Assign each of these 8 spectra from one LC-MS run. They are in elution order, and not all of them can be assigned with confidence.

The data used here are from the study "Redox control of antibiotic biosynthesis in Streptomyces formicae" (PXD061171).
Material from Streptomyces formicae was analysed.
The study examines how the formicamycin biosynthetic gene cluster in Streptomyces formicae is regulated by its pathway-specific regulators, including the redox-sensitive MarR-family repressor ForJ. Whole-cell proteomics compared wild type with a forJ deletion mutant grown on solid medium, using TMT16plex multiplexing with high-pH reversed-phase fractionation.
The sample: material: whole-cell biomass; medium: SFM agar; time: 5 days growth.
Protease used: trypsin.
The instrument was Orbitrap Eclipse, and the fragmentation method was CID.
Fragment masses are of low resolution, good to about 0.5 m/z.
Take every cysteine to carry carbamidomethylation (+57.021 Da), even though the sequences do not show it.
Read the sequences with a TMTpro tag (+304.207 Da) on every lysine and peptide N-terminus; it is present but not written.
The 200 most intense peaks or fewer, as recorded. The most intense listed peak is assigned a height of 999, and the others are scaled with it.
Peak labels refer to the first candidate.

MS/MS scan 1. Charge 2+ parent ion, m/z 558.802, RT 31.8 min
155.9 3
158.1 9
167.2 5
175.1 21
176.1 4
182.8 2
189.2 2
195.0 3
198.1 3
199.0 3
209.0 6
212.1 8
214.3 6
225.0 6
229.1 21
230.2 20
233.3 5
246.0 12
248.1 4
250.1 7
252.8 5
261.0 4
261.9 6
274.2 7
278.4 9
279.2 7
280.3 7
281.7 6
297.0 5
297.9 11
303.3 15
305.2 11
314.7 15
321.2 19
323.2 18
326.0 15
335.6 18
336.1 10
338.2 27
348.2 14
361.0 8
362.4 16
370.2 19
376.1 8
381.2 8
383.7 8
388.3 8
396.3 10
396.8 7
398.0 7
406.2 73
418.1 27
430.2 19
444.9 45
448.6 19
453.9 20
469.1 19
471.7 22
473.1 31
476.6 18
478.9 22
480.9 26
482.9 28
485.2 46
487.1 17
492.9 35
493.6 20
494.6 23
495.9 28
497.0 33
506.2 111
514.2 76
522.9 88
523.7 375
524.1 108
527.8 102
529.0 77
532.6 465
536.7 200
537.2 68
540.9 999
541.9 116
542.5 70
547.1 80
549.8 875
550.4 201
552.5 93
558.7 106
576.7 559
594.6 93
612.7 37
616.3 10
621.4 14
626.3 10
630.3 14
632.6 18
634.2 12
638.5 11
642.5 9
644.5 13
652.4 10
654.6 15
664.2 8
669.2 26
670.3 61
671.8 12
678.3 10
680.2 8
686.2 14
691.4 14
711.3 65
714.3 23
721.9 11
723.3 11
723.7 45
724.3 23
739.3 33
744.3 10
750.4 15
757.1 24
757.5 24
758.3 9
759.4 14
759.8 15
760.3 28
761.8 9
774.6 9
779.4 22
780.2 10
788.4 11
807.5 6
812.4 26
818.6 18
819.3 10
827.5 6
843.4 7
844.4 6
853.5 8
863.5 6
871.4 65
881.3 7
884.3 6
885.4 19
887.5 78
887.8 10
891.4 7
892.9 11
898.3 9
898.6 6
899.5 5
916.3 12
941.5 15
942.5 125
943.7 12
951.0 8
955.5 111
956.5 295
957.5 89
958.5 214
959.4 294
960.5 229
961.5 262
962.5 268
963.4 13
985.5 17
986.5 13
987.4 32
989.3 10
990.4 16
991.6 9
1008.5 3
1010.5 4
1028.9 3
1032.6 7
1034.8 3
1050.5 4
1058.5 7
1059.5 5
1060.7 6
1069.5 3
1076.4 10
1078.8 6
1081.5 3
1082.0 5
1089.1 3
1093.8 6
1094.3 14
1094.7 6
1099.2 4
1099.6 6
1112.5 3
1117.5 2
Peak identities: 175.1 [y1 +R], 338.2 [y2 +Y], 523.7 [y4 +GQ], 406.2 [b1 +T], 594.6 [b3 +ST], 779.4 [b5 +GQ], 942.5 [b6 +Y], 506.2 [y4-NH3], 549.8 [precursor-H2O++], 780.2 [b5 13C], 943.7 [b6 13C]
Match: TSTGQYR [tentative, 45%]
Precursor neutral mass: 1115.589 Da

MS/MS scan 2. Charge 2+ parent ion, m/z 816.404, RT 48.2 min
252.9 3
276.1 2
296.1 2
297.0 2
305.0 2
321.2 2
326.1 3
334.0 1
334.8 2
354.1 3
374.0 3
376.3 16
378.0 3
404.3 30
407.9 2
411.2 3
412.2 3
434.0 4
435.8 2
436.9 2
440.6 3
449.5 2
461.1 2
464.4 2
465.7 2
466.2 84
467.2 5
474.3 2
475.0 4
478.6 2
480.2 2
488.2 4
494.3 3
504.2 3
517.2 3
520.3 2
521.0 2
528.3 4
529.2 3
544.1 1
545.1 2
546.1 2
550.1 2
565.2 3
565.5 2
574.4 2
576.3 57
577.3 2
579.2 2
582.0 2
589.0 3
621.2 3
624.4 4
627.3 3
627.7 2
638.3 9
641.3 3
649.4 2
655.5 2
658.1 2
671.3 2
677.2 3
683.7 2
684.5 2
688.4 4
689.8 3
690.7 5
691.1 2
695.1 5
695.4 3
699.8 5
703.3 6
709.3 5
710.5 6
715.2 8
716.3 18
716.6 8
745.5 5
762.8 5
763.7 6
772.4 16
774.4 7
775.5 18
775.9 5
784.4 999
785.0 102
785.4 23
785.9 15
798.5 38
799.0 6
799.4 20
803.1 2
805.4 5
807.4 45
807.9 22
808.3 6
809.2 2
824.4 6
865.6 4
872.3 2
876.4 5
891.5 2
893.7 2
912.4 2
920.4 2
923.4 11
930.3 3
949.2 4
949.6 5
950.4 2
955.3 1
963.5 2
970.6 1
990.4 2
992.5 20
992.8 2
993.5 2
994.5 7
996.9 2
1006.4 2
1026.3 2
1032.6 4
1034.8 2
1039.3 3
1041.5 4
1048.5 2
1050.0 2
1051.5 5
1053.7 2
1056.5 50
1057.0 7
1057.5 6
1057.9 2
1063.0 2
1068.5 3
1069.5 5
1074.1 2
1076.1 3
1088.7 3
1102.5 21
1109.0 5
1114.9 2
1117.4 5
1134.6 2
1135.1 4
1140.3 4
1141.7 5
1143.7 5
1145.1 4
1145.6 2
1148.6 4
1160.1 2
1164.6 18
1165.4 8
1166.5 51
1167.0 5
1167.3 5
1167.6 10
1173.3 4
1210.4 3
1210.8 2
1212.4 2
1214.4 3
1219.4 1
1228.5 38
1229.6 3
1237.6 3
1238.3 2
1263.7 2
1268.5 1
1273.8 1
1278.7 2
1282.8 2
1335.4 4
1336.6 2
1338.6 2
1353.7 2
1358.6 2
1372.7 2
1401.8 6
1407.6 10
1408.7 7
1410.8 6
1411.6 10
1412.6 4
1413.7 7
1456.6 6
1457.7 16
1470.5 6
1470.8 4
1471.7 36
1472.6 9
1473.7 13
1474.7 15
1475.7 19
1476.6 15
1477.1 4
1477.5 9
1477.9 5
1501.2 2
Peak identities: 466.2 [y4], 1056.5 [y10], 1228.5 [y12 +GD], 404.3 [b1 +V], 576.3 [b3 +GD], 1166.5 [b9], 467.2 [y4 13C], 577.3 [b3 13C], 1229.6 [y12 13C]
Match: VGDTM[Oxidation]VAGDAYGR [fairly confident, 90%]
Calculated monoisotopic mass: 1630.7946 Da | Bond coverage: 3 of 12 | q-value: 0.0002 | Precursor neutral mass: 1630.793 Da

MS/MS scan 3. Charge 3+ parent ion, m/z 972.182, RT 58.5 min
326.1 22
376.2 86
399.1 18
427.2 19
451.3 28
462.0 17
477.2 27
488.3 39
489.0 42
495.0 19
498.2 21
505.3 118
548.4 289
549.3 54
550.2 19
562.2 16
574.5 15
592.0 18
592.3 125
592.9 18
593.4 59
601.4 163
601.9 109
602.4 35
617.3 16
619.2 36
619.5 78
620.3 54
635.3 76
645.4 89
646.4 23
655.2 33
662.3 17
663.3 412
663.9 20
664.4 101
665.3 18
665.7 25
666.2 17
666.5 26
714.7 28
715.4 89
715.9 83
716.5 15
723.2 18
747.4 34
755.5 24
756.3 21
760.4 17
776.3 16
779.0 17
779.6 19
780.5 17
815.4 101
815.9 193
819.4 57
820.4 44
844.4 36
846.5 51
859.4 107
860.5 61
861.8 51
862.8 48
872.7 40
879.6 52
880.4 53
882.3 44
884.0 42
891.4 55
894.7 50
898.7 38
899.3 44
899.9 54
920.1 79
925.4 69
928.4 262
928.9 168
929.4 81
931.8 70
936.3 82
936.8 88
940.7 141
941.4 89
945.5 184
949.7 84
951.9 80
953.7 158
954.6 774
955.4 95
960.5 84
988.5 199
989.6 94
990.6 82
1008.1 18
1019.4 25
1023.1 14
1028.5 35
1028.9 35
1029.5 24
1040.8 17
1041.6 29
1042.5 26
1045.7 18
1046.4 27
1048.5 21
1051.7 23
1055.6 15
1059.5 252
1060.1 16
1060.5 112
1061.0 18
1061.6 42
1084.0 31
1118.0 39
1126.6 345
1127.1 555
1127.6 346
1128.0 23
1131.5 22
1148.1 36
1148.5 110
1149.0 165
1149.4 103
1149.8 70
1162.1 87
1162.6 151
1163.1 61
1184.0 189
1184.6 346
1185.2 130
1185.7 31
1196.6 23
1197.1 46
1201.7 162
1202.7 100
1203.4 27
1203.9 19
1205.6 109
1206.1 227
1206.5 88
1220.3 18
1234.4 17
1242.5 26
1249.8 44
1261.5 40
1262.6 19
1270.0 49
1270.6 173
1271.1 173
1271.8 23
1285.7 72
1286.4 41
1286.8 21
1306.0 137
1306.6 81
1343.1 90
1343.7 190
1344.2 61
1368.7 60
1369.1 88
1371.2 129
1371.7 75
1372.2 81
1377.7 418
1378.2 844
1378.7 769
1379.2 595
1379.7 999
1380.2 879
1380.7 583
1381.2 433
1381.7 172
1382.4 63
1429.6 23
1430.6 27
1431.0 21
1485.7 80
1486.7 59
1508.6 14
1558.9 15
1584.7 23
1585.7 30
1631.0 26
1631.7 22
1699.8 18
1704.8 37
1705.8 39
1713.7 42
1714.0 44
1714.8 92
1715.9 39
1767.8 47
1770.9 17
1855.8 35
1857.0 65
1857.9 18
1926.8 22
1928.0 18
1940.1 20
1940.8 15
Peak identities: 451.3 [y1 +K], 548.4 [y2 +P], 819.4 [y5 +AEA], 1201.7 [y8 +PER], 1429.6 [y10 +VE], 715.4 [y10++], 815.9 [y12++ +AE], 1855.8 [y14 +PE], 928.4 [y14++], 1028.5 [y16++ +EA], 1126.6 [y18++ +PV], 1162.6 [y19++ +A], 1205.6 [y20++ +S], 1270.6 [y21++ +E], 376.2 [b1 +A], 505.3 [b2 +E], 592.3 [b3 +S], 663.3 [b4 +A], 859.4 [b6 +PV], 988.5 [b7 +E], 1059.5 [b8 +A], 1285.7 [b10 +PE], 1485.7 [b12 +AE], 1584.7 [b13 +V], 1048.5 [b17++], 1084.0 [b18++ +A], 1149.0 [b19++ +E], 1184.0 [b20++ +A], 645.4 [b4-H2O], 1041.6 [b8-H2O], 477.2 [a2], 960.5 [a7], 601.4 [y3-H2O or y8++], 549.3 [y2 13C], 646.4 [b4-H2O 13C], 860.5 [b6 13C], 989.6 [b7 13C], 1202.7 [y8 13C], 1486.7 [b12 13C]
Match: AESAPVEAPEAEVEPERAEAPK [confident, 99%]
Calculated monoisotopic mass: 2913.5217 Da | Bond coverage: 16 of 21 | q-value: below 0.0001 | Precursor neutral mass: 2913.524 Da

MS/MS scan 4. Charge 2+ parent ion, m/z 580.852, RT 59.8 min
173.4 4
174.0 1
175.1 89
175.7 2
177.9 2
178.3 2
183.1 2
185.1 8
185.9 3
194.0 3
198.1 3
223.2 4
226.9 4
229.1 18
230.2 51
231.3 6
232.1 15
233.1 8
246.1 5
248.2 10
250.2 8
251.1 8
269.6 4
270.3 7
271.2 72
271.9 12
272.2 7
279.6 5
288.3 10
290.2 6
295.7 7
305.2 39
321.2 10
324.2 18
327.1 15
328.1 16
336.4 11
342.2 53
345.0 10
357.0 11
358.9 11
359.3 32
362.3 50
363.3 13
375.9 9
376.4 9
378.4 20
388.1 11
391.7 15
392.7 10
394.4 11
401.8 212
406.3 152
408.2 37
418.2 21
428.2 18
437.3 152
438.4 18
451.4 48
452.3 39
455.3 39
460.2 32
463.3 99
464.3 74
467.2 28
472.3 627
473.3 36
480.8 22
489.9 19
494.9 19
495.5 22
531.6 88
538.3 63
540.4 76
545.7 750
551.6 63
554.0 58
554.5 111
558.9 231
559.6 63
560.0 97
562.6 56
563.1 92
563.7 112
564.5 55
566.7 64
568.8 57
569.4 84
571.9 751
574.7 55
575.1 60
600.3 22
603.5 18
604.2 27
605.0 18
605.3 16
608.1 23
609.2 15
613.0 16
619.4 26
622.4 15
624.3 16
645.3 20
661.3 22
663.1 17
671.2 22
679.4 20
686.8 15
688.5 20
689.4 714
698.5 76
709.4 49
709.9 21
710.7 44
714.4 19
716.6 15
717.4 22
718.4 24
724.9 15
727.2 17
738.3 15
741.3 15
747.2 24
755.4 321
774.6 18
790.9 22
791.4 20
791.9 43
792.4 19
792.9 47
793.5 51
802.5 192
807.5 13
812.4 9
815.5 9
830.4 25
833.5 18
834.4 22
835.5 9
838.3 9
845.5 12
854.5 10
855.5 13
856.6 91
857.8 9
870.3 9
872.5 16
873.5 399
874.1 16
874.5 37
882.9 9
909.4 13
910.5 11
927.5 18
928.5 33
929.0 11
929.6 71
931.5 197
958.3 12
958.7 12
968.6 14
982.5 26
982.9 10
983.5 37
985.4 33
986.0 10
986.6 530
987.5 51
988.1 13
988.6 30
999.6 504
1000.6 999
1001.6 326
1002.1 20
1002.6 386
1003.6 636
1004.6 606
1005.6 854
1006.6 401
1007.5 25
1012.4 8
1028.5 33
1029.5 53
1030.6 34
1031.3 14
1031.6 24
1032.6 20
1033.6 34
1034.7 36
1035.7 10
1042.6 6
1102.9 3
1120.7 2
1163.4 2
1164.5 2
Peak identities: 175.1 [y1 +R], 359.3 [y3 +AL], 472.3 [y4 +L], 698.5 [y6 +PE], 755.4 [y7 +G], 406.3 [b1 +T], 463.3 [b2 +G], 689.4 [b4 +PE], 802.5 [b5 +L], 873.5 [b6 +A], 986.6 [b7 +L], 271.2 [y2-NH3], 342.2 [y3-NH3], 455.3 [y4-NH3], 571.9 [precursor-H2O++], 473.3 [y4 13C], 987.5 [b7 13C]
Match: TGPELALR [confident, 99%]
Calculated monoisotopic mass: 1159.6886 Da | Bond coverage: 6 of 7 | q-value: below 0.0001 | Precursor neutral mass: 1159.689 Da

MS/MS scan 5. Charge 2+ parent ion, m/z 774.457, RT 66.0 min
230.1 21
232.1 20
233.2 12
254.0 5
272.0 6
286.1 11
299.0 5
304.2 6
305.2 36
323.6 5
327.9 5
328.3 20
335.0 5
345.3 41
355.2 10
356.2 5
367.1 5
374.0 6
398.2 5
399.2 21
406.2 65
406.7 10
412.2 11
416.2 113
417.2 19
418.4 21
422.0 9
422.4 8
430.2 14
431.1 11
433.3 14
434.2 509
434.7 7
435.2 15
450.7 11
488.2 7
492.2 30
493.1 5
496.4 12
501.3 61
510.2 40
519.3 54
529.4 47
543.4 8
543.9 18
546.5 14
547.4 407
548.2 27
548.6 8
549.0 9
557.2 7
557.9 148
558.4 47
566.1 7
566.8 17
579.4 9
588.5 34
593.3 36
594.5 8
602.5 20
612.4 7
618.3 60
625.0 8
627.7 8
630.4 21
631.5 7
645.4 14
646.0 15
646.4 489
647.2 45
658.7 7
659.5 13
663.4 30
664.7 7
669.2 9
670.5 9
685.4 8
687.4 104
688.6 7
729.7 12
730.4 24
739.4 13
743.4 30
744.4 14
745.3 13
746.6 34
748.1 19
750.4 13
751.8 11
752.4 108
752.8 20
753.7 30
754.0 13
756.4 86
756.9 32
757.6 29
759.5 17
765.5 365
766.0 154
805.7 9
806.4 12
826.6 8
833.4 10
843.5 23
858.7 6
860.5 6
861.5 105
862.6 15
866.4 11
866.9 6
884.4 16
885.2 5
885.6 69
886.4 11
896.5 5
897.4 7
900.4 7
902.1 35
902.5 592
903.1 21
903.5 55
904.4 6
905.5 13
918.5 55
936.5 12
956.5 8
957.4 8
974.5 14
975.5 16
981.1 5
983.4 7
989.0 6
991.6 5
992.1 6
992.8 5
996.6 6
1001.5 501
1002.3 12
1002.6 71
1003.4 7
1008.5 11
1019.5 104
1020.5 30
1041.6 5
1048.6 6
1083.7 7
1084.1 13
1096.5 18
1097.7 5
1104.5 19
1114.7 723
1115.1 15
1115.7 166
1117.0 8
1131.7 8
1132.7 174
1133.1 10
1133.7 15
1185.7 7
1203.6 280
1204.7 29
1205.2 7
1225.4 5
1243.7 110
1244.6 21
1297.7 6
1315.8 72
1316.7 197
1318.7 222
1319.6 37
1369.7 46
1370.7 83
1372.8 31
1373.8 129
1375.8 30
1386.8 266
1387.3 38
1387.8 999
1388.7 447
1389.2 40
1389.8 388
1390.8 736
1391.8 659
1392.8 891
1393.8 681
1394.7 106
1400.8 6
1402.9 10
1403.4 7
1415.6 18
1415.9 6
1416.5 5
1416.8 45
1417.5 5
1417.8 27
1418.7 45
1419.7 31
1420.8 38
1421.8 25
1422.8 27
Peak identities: 232.1 [y2 +GR], 345.3 [y3 +I], 416.2 [y4 +A], 630.4 [y6 +TI], 687.4 [y7 +G], 902.5 [y9 +QS], 1001.5 [y10 +V], 501.3 [y10++], 1114.7 [y11 +L], 557.9 [y11++], 434.2 [b1 +E], 547.4 [b2 +L], 646.4 [b3 +V], 861.5 [b5 +QS], 918.5 [b6 +G], 1019.5 [b7 +T], 1132.7 [b8 +I], 1203.6 [b9 +A], 1316.7 [b10 +I], 1373.8 [b11 +G], 399.2 [y4-NH3], 885.6 [y9-NH3], 843.5 [b5-H2O], 406.2 [a1], 519.3 [a2], 618.3 [a3], 756.4 [b4-H2O or y8-H2O], 765.5 [precursor-H2O++], 417.2 [y4 13C], 548.2 [b2 13C], 631.5 [y6 13C], 647.2 [b3 13C], 688.6 [y7 13C], 862.6 [b5 13C], 886.4 [y9-NH3 13C], 1020.5 [b7 13C], 1204.7 [b9 13C]
Match: ELVQSGTIAIGR [confident, 99%]
Calculated monoisotopic mass: 1546.9003 Da | Bond coverage: 10 of 11 | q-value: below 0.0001 | Precursor neutral mass: 1546.899 Da

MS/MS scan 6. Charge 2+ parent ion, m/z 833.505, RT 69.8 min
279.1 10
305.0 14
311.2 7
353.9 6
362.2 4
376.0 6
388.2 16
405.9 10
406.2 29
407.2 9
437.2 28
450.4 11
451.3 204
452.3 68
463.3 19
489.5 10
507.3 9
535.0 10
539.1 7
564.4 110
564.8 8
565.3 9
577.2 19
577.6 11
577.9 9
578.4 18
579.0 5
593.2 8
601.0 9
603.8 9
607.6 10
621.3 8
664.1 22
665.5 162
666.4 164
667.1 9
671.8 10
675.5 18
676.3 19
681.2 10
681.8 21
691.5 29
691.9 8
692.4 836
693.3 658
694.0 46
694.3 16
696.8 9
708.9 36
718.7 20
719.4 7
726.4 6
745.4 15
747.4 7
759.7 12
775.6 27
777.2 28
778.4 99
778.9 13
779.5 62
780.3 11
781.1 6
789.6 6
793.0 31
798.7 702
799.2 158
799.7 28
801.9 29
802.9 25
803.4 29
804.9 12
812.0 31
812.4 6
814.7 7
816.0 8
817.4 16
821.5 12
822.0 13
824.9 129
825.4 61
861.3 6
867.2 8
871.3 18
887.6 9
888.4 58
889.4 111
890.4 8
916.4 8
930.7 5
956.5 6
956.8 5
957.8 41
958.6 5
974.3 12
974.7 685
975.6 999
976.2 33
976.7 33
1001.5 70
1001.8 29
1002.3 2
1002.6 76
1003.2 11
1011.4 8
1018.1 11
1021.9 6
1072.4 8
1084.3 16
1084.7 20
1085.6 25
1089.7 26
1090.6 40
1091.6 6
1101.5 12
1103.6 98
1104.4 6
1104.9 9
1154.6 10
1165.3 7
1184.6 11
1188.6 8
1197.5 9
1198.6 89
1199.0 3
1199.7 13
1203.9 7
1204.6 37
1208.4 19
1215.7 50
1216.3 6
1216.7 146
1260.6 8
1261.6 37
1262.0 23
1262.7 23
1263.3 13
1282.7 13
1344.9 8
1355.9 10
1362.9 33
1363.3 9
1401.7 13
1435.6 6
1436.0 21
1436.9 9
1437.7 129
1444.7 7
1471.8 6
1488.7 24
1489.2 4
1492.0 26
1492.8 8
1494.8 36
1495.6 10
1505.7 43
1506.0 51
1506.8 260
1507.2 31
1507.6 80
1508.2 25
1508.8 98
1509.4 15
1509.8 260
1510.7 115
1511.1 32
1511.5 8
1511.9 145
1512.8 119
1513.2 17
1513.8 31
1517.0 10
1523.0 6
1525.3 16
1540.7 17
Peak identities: 451.3 [y1 +K], 564.4 [y2 +L], 665.5 [y3 +T], 778.4 [y4 +I], 974.7 [y6 +PV], 1089.7 [y7 +D], 406.2 [b1 +T], 692.4 [b4 +GND], 888.4 [b6 +PV], 1001.5 [b7 +I], 1215.7 [b9 +TL], 1085.6 [b8-NH3], 1198.6 [b9-NH3], 407.2 [b1 13C], 452.3 [y1 13C]
Match: TGNDPVITLK [confident, 99%]
Calculated monoisotopic mass: 1664.9958 Da | Bond coverage: 7 of 9 | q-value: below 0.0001 | Precursor neutral mass: 1664.995 Da

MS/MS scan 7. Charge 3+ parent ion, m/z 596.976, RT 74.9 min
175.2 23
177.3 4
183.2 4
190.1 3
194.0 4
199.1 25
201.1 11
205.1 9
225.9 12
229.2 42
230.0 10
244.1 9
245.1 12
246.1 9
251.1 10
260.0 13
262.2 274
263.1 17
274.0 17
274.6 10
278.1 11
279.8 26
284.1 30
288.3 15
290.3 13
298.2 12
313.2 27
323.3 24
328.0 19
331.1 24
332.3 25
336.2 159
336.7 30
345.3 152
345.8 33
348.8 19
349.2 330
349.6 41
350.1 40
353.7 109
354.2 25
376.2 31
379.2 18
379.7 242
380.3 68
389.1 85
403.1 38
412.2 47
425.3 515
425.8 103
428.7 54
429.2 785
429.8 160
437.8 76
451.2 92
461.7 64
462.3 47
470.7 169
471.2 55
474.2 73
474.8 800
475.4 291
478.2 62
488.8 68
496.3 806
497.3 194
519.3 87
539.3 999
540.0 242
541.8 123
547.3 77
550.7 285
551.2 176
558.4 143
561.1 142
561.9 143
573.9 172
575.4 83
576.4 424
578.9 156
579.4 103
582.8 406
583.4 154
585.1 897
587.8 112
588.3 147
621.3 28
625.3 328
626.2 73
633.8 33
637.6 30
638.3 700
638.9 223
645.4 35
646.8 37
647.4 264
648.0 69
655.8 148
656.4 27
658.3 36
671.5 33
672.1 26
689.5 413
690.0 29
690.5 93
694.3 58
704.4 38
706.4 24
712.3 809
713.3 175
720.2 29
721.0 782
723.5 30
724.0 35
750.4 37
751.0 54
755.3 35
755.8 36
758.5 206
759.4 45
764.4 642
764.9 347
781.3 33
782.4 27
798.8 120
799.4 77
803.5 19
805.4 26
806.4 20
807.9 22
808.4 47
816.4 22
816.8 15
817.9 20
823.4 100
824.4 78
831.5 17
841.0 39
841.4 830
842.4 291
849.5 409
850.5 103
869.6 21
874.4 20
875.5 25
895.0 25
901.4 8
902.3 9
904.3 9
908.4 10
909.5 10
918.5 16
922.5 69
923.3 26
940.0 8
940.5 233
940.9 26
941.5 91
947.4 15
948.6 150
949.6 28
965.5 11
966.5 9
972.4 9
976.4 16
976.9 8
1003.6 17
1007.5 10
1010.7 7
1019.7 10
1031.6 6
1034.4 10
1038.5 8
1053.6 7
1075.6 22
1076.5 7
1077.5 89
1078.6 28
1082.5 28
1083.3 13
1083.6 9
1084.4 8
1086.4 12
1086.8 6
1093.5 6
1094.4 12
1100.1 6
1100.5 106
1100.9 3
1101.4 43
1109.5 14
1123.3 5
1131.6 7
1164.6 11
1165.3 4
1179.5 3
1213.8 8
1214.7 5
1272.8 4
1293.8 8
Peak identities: 175.2 [y1 +R], 262.2 [y2 +S], 349.2 [y3 +S], 496.3 [y4 +F], 625.3 [y5 +E], 712.3 [y6 +S], 841.4 [y7 +E], 940.5 [y8 +V], 470.7 [y8++], 1100.5 [y9 +C], 550.7 [y9++], 376.2 [b1 +A], 475.4 [b2 +V], 576.4 [b3 +T], 689.5 [b4 +L], 345.3 [b4++], 849.5 [b5 +C], 425.3 [b5++], 948.6 [b6 +V], 474.8 [b6++], 1077.5 [b7 +E], 539.3 [b7++], 582.8 [b8++ +S], 647.4 [b9++ +E], 721.0 [b10++ +F], 764.4 [b11++ +S], 807.9 [b12++ +S], 823.4 [y7-H2O], 541.8 [y9-H2O++], 558.4 [b3-H2O], 573.9 [b8-H2O++], 638.3 [b9-H2O++], 497.3 [y4 13C], 626.2 [y5 13C], 713.3 [y6 13C], 842.4 [y7 13C], 850.5 [b5 13C], 949.6 [b6 13C], 1078.6 [b7 13C]
Match: AVTLCVESEFSSR [confident, 99%]
Calculated monoisotopic mass: 1787.9048 Da | Bond coverage: 12 of 12 | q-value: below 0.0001 | Precursor neutral mass: 1787.906 Da

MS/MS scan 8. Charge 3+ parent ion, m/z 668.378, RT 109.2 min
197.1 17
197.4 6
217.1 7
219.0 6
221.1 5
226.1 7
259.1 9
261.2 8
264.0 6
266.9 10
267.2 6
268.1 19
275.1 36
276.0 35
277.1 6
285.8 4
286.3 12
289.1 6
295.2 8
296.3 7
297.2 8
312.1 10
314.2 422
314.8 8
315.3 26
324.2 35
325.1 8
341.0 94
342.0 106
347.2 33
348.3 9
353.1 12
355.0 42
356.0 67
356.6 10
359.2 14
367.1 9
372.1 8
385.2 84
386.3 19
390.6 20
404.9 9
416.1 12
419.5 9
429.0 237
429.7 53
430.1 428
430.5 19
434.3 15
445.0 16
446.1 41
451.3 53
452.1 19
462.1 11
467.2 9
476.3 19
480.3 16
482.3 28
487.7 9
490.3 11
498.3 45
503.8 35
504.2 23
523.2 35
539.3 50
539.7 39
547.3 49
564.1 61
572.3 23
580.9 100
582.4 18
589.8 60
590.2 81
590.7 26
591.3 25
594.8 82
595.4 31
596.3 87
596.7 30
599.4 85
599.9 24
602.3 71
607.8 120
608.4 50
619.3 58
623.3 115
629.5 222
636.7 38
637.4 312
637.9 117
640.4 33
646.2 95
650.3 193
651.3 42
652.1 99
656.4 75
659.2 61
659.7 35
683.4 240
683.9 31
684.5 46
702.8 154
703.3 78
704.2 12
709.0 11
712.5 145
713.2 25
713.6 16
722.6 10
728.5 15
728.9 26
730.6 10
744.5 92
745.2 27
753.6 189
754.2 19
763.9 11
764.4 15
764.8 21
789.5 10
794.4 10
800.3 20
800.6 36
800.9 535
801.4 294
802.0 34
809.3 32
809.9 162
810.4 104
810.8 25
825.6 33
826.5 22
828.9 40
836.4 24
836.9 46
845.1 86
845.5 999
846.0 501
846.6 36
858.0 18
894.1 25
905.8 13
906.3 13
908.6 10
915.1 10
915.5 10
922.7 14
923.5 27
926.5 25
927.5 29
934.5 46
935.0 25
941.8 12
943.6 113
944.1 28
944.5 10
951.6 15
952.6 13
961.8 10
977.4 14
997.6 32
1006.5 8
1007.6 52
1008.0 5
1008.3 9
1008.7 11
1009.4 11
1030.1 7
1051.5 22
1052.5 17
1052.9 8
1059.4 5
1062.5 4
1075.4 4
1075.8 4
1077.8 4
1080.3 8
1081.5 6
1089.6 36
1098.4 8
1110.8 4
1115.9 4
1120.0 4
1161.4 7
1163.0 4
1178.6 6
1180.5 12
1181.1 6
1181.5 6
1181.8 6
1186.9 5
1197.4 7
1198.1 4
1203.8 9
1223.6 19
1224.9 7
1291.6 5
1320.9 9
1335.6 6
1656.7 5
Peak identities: 314.2 [y3 +PVV], 385.2 [y4 +A], 498.3 [y5 +L], 599.4 [y6 +T], 712.5 [y7 +L], 825.6 [y8 +L], 926.5 [y9 +T], 997.6 [y10 +A], 523.2 [b2 +FA], 683.4 [b3 +C], 590.2 [b8++], 646.2 [b9++ +L], 702.8 [b10++ +L], 753.6 [b11++ +T], 809.9 [b12++ +L], 845.5 [b13++ +A], 894.1 [b14++ +P], 943.6 [b15++ +V], 652.1 [y13-H2O++], 580.9 [b8-H2O++], 637.4 [b9-H2O++], 744.5 [b11-H2O++], 800.9 [b12-H2O++], 386.3 [y4 13C], 826.5 [y8 13C]
Match: FACPPEATLLTLAPVV [fairly confident, 90%]
Calculated monoisotopic mass: 2002.1134 Da | Bond coverage: 12 of 15 | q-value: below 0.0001 | Precursor neutral mass: 2002.112 Da